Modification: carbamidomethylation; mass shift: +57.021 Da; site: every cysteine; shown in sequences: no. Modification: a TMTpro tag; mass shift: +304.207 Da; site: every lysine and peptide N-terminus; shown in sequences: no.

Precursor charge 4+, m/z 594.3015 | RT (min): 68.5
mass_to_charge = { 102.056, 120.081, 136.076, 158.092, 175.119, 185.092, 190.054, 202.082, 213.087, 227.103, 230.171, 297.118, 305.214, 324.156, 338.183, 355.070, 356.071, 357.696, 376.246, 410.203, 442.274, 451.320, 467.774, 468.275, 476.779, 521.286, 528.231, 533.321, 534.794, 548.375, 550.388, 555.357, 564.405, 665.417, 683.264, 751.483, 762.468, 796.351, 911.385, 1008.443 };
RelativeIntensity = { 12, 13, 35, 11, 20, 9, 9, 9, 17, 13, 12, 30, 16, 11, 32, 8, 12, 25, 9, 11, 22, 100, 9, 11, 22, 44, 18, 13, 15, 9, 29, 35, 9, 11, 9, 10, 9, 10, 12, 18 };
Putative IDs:
1. HLPVSNISDVPDLDDDYR (secure, 99%)
Modified residues: only the fixed ones
Formula: C97[13C]7H161N25[15N]2O36
Calculated mass: 2373.1773 Da
Error: -0.2 ppm
Matched intensity: 40%
Species: Arabidopsis thaliana
Measured neutral mass: 2373.177 Da
Residues the ladder does not order: P3-V4, S5-N6, S8-V10
Matched peaks: 136.08 -> Y immonium, 158.09 -> y1-17, 175.12 -> y1, 305.21 -> whole tag, 338.18 -> y2, 376.25 -> b4^2+, 442.27 -> b1, 467.77 -> b6-18^2+, 468.28 -> b6-17^2+, 476.78 -> b6^2+, 533.32 -> b7^2+, 555.36 -> b2, 683.26 -> y5, 751.48 -> b4, 796.35 -> y6, 911.39 -> y7, 1008.44 -> y8

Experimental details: This sample is of Arabidopsis thaliana origin. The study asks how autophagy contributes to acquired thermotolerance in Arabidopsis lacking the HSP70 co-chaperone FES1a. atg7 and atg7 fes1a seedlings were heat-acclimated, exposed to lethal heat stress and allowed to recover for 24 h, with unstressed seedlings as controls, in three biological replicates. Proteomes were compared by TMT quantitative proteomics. Recorded for this sample: material: seedlings; medium: MS solid medium. Enzymatic digestion was performed using trypsin. Fragmentation: HCD; instrument: Q Exactive HF.